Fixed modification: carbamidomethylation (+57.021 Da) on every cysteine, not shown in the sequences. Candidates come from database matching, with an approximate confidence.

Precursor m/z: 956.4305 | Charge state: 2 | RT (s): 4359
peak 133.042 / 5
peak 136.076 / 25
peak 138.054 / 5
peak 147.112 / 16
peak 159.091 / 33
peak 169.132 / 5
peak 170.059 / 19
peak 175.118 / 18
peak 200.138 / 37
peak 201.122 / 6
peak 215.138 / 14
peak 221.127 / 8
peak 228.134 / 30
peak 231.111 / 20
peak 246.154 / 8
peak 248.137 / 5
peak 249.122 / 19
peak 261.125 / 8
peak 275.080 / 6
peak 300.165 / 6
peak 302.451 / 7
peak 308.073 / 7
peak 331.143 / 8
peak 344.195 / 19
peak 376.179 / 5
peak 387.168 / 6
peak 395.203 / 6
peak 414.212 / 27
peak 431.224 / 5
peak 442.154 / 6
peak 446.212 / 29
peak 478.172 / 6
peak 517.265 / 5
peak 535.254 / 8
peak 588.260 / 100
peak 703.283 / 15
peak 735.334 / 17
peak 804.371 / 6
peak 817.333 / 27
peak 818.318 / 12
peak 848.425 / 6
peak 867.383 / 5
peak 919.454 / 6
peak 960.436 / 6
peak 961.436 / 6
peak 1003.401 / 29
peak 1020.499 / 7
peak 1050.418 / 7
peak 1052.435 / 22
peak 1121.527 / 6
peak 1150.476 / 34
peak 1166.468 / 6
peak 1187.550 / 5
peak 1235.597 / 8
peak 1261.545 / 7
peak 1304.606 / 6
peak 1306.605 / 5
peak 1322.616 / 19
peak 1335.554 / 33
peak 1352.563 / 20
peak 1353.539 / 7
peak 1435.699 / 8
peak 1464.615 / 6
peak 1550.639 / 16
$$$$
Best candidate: FTLSQGQFWNDPDNDK, 99%
Chemical formula: C85H118N22O29 | Calculated monoisotopic mass: 1910.8435 Da | Precursor error: +1.5 ppm | Intensity explained: 45% | Bond coverage: 10 of 15 | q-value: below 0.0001
Assignments: 147.112 is y1, 376.179 is y3, 588.260 is y5, 703.283 is y6, 817.333 is y7, 1003.401 is y8, 1150.476 is y9, 1335.554 is y11, 1550.639 is y13, 249.122 is b2, 231.111 is b2-18, 344.195 is b3-18, 431.224 is b4-18, 221.127 is a2, 201.122 is LS internal, 215.138 is TL internal, 442.154 is NDPD internal, 159.091 is immonium W

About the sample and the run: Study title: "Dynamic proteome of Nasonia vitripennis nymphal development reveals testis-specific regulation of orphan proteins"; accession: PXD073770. Organism(s): Nasonia vitripennis. Proteolysis was carried out with trypsin. Instrument: Q Exactive HF.